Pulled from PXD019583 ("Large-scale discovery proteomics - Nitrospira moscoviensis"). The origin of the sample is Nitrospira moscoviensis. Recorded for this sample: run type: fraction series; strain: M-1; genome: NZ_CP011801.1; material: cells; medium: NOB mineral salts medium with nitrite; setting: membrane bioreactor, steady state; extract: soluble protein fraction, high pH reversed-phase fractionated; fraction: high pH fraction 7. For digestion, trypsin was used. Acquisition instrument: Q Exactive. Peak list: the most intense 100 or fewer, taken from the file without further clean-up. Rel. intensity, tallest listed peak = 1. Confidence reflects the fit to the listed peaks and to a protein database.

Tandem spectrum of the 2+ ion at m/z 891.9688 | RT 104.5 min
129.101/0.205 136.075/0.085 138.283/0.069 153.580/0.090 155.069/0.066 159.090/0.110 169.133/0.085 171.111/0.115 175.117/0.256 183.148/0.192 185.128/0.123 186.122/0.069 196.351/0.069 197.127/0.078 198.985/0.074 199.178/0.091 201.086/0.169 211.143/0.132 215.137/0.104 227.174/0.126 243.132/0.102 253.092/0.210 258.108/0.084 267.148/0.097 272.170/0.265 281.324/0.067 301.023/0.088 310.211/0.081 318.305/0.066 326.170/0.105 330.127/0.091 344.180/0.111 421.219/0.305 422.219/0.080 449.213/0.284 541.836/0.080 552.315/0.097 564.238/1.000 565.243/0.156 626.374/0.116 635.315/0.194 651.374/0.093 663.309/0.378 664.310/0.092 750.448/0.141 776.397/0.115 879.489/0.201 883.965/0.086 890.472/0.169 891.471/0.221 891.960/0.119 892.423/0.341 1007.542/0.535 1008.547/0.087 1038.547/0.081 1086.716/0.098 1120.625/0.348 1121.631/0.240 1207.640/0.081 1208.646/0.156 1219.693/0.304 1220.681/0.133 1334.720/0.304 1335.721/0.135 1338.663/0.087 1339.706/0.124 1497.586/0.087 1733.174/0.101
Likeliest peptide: [-17.0265]-QSLHDVIQEVVTLYR - very high
Calculated monoisotopic mass: 1781.9312 Da
Precursor mass error: -4.6 ppm
Share of listed intensity explained: 54%
Bonds covered: 9 of 14
From protein: histidine kinase (NITMOv2_1112, A0A0K2G9B4)
Position in protein: 628-642
Species: Nitrospira moscoviensis
Measured neutral mass: 1781.923 Da
Explained peaks: imm(Y) at 136.075, y1 at 175.117, int(TL-18) at 197.127, int(TL) at 215.137, int(HD) at 253.092, int(QE) at 258.108, a4 at 421.219, a4 13C at 422.219, b4 at 449.213, y4 at 552.315, b5 at 564.238, b5 13C at 565.243, a6 at 635.315, y5 at 651.374, b6 at 663.309, b6 13C at 664.310, y6 at 750.448, b7 at 776.397, y7 at 879.489, y8 at 1007.542, y8 13C at 1008.547, y9 at 1120.625, y9 13C at 1121.631, y10 at 1219.693, y11 at 1334.720, y11 13C at 1335.721